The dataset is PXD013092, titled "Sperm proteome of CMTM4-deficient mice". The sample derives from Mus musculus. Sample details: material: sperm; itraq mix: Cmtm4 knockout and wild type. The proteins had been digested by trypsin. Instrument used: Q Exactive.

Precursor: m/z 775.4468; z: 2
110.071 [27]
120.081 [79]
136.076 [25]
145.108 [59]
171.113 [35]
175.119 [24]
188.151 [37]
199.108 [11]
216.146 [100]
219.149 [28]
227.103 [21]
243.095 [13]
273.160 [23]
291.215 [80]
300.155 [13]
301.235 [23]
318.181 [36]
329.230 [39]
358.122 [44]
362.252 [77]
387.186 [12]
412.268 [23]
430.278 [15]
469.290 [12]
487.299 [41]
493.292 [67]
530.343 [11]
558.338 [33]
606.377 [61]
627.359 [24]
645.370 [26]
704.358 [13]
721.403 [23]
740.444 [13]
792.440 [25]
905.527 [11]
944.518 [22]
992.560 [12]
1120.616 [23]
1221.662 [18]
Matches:
  (itraq4)-AITGASLADIMAK(itraq4) (99%)
Mods: an iTRAQ 4-plex tag on the N-terminus and an iTRAQ 4-plex tag on K13
Molecular formula: C62[13C]6H120N16[15N]2O20S
Theoretical neutral mass: 1548.8789 Da
Explained intensity: 70%
Backbone bonds with an ion: 12 of 12
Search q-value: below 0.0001
Protein match: Large ribosomal subunit protein eL24 (Rpl24, Q8BP67)
Residues: 81-93
Observed mass: 1548.879 Da
Explained peaks: whole tag (145.11), a1 (188.15), b1 (216.15), y1 (291.22), int LAD (300.16), a2 (301.24), b2 (329.23), y2 (362.25), int SLAD (387.19), b3-H2O (412.27), b3 (430.28), b4-H2O (469.29), b4 (487.30), y3 (493.29), a5 (530.34), b5 (558.34), y4 (606.38), b6-H2O (627.36), b6 (645.37), y5 (721.40), b7-H2O (740.44), y6 (792.44), y7 (905.53), b9 (944.52), y8 (992.56), y10 (1120.62), y11 (1221.66)